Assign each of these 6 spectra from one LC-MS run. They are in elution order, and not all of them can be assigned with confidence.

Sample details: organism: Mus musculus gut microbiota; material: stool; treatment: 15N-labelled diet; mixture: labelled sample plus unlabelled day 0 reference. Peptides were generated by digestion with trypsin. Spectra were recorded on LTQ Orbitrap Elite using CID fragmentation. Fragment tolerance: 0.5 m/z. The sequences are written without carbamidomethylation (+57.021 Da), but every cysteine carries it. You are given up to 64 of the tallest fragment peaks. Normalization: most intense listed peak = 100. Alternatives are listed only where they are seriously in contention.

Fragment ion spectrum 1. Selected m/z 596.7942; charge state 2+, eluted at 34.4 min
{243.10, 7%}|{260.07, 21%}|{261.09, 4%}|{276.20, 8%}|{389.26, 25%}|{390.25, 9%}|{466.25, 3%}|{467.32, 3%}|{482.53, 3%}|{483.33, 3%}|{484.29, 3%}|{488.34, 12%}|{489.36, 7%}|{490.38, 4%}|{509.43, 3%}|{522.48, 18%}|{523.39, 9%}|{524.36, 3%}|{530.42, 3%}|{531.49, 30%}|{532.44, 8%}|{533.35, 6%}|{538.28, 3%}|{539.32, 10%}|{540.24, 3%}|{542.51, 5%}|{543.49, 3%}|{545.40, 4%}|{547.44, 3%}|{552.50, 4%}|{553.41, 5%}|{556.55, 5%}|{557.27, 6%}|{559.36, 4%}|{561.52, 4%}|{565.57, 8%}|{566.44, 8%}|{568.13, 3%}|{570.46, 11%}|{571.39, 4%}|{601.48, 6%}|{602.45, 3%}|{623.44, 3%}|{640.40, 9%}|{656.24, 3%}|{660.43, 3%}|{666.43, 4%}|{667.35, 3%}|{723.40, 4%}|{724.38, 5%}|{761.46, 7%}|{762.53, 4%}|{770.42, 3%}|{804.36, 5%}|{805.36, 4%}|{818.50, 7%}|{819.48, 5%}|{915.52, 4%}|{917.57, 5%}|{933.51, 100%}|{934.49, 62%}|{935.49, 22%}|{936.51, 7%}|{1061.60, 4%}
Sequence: MQN[+0.9840]GCLVLTR [98%]
Matched intensity: 60%
Bond coverage: 8 of 9
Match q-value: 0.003
Precursor neutral mass: 1191.574 Da
Residues the ladder does not order: T9-R10
What each peak is: y8+ at 933.51, y8+ isotope at 934.49, y9++ at 531.49, y3+ at 389.26, b2+ at 260.07, y9-H2O++ at 522.48, y4+ at 488.34, y3+ isotope at 390.25, y2+ at 276.20, y7+ at 818.50, y6+ at 761.46, b2-NH3+ at 243.10, y5+ at 601.48, b7+ at 804.36, y7+ isotope at 819.48, b8+ at 917.57, y9+ at 1061.60, y6+ isotope at 762.53, y8-H2O+ at 915.52, b7+ isotope at 805.36

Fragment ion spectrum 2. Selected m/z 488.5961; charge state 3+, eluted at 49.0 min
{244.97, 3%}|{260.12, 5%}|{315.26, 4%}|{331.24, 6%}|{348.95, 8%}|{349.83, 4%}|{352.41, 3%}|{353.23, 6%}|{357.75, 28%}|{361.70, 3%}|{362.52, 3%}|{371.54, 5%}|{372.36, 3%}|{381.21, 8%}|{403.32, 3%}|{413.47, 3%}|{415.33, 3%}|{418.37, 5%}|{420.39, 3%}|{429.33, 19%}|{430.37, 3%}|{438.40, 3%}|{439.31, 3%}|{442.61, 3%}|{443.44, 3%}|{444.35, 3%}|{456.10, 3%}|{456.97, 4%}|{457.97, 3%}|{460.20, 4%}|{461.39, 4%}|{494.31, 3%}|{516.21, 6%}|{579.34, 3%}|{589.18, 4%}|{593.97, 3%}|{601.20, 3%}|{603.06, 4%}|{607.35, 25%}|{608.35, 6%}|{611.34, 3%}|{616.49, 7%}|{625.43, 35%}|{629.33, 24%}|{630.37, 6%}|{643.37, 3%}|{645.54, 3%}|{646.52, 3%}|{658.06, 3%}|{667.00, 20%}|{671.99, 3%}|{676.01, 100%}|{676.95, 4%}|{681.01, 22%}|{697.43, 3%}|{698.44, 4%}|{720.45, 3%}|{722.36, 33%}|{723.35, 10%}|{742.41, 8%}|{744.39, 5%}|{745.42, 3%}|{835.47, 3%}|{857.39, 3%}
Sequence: LTREELDEFALK [99%]
Matched intensity: 59%
Bond coverage: 7 of 11
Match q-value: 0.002
Precursor neutral mass: 1462.766 Da
Residues the ladder does not order: R3-E5, E8-F9, L11-K12
What each peak is: y11++ at 676.01, y10++ at 625.43, y6+ at 722.36, y5+ at 607.35, b5+ at 629.33, y11-H2O++ at 667.00, b7++ at 429.33, y6+ isotope at 723.35, b6+ at 742.41, b5+ isotope at 630.37, y3+ at 331.24, y5+ isotope at 608.35, y2+ at 260.12, y7+ at 835.47, y6++ at 361.70, b7+ at 857.39, b5-H2O+ at 611.34

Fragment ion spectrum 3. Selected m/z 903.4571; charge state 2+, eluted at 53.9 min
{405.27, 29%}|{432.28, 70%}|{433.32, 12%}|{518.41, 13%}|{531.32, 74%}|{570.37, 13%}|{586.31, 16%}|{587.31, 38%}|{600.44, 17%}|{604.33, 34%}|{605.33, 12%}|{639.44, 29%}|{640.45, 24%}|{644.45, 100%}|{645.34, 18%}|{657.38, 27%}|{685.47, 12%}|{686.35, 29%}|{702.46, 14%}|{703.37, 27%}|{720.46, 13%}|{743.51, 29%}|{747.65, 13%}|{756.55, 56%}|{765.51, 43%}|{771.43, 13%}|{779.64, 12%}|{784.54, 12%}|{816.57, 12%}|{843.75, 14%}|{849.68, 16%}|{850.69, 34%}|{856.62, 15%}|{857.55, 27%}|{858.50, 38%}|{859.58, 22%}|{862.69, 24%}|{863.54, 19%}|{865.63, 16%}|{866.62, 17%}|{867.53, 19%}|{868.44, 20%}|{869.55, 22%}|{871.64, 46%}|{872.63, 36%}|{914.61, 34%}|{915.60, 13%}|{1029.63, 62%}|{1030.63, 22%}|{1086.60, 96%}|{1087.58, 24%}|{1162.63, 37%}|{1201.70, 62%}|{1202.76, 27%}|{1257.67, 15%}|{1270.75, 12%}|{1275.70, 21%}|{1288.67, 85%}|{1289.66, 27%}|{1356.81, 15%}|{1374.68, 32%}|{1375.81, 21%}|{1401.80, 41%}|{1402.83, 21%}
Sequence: LYQLSDGN[+0.9840]GNVLVQER [80%]; LYQLSDGNGN[+0.9840]VLVQER [15%]
The peaks do not settle the modification site.
Precursor neutral mass: 1804.900 Da
What each peak is under the best match: y5+ at 644.45, y10+ at 1086.60, y12+ at 1288.67, y4+ at 531.32, y3+ at 432.28, y11+ at 1201.70, y9+ at 1029.63, y14++ at 765.51, y13+ at 1401.80, b5-H2O+ at 587.31, b11+ at 1162.63, y8+ at 914.61, b13+ at 1374.68, b3+ at 405.27, y6+ at 743.51, y7+ at 857.55, b6-NH3+ at 703.37, y12+ isotope at 1289.66, y11+ isotope at 1202.76, y10+ isotope at 1087.58, y9+ isotope at 1030.63, y13+ isotope at 1402.83, b12+ at 1275.70, b13+ isotope at 1375.81, y5+ isotope at 645.34, b12-H2O+ at 1257.67, b13-H2O+ at 1356.81, b6-H2O+ at 702.46, b4+ at 518.41, y8+ isotope at 915.60, b6+ at 720.46, y3+ isotope at 433.32

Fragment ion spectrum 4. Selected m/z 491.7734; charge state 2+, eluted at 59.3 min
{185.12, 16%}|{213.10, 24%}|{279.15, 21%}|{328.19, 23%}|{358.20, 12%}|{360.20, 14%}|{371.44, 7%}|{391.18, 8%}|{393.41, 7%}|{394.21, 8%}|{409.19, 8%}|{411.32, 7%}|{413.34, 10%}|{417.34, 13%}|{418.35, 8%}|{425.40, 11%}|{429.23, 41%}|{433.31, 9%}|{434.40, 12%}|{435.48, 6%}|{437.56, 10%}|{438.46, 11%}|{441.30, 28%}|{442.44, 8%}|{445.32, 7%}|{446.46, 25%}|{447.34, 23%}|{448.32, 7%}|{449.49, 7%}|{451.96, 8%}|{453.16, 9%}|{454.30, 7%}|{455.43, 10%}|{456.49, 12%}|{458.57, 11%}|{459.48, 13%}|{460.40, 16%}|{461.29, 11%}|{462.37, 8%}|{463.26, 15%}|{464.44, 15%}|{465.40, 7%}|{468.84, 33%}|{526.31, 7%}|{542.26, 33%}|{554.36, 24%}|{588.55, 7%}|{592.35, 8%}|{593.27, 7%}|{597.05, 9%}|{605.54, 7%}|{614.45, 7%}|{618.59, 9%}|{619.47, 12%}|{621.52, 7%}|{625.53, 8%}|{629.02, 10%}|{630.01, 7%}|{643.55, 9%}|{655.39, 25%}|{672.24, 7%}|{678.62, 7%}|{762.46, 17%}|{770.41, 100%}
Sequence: VLDLIAHMA [99%]
Matched intensity: 39%
Bond coverage: 6 of 8
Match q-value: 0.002
Precursor neutral mass: 981.532 Da
Residues the ladder does not order: V1-L2, M8-A9
What each peak is: y7+ at 770.41, y4+ at 429.23, y5+ at 542.26, b4+ at 441.30, y6+ at 655.39, b2+ at 213.10, b5+ at 554.36, b3+ at 328.19, b7+ at 762.46, a2+ at 185.12, y3+ at 358.20, b6+ at 625.53

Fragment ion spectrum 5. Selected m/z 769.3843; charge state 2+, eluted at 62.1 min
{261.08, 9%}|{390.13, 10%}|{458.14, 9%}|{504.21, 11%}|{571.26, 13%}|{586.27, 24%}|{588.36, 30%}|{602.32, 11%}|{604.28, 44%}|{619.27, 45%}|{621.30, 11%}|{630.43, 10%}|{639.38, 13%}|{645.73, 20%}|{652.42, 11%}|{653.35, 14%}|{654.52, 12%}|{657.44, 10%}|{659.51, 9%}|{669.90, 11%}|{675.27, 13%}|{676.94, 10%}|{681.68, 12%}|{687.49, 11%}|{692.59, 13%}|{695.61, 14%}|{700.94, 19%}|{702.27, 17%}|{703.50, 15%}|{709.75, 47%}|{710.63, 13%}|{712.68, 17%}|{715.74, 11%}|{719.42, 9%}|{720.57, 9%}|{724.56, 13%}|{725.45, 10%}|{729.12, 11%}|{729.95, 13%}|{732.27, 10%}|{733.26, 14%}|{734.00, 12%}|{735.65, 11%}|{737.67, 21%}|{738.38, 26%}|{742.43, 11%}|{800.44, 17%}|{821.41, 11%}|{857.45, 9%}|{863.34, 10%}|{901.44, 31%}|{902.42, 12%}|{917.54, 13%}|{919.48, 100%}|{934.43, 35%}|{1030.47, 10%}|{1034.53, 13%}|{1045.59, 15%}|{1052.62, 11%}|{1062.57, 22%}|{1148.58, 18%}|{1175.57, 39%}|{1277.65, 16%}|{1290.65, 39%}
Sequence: IFENDPFAKLDQT [99%]
Matched intensity: 45%
Bond coverage: 10 of 12
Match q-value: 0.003
Precursor neutral mass: 1536.754 Da
Residues the ladder does not order: I1-F2, P6-F7
What each peak is: y8+ at 919.48, b12++ at 709.75, b5+ at 619.27, y5+ at 604.28, b10+ at 1175.57, b11+ at 1290.65, b8+ at 934.43, b9+ at 1062.57, y10+ at 1148.58, y11+ at 1277.65, b9-NH3+ at 1045.59, y9+ at 1034.53, y11++ at 639.38, y6+ at 675.27, b4+ at 504.21, b5-NH3+ at 602.32, b7+ at 863.34, b3+ at 390.13, b2+ at 261.08

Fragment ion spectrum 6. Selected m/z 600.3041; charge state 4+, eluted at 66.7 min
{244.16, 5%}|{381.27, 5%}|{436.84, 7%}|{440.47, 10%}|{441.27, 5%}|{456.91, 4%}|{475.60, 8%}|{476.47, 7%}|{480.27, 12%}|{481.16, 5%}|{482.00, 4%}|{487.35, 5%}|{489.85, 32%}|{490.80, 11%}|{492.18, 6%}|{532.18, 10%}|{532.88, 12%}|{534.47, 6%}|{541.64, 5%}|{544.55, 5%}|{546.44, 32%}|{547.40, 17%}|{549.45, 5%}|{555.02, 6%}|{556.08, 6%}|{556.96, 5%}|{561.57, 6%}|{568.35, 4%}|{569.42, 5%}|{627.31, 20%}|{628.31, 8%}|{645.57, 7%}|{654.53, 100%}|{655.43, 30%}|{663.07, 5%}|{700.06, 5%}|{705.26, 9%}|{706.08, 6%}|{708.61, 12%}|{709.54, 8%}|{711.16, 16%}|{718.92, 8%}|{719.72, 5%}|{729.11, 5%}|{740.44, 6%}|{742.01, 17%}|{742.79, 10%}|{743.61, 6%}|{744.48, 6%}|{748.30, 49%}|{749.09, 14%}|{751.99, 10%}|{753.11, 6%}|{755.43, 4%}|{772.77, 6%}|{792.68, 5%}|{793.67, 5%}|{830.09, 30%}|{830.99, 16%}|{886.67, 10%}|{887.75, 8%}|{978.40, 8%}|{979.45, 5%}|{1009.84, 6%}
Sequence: not identified
Precursor neutral mass: 2397.187 Da